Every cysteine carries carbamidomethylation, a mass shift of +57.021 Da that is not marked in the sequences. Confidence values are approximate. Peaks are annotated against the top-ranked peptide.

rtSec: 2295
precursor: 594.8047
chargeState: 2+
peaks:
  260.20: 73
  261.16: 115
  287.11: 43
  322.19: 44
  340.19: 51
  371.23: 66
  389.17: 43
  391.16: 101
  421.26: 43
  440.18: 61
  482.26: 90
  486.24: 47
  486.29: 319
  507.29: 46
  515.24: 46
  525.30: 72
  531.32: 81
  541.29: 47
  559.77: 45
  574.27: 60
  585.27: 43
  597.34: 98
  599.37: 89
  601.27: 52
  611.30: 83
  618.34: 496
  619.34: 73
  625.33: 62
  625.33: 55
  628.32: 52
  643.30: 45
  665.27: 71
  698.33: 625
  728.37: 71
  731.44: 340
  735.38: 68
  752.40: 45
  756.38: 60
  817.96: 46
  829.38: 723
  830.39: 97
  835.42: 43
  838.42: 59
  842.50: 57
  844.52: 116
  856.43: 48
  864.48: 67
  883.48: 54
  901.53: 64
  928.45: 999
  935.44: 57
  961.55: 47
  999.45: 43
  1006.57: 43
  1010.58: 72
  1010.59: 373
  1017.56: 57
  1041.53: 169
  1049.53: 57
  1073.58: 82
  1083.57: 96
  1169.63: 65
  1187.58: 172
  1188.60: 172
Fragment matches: y4 = 482.26, y5 +E = 611.30, y6 +S = 698.33, y7 +M = 829.38, y8 +V = 928.45, y9 +L = 1041.53, b2 +FL = 261.16, precursor = 1188.60
Proposed peptide: FLVMSETAYK - 99%
Modifications: none
Chemical formula: C55H85N11O16S
Monoisotopic mass: 1187.5896 Da
Precursor error: +4.4 ppm
Share of listed intensity explained: 38%
Cleavages seen: 6 of 9
Precursor neutral mass: 1187.595 Da
Order not fixed by the main ion series: T7-K10

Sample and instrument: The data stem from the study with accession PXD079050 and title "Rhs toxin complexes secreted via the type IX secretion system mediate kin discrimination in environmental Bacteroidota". The origin of the sample is Chryseobacterium nematophagum. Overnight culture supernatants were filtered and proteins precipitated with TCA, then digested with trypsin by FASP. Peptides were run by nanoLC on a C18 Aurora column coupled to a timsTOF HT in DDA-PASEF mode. Recorded for this sample: material: culture supernatant (secreted proteins); time: overnight culture; extract: TCA precipitation. Enzymatic digestion was performed using trypsin. Spectra were acquired on timsTOF HT.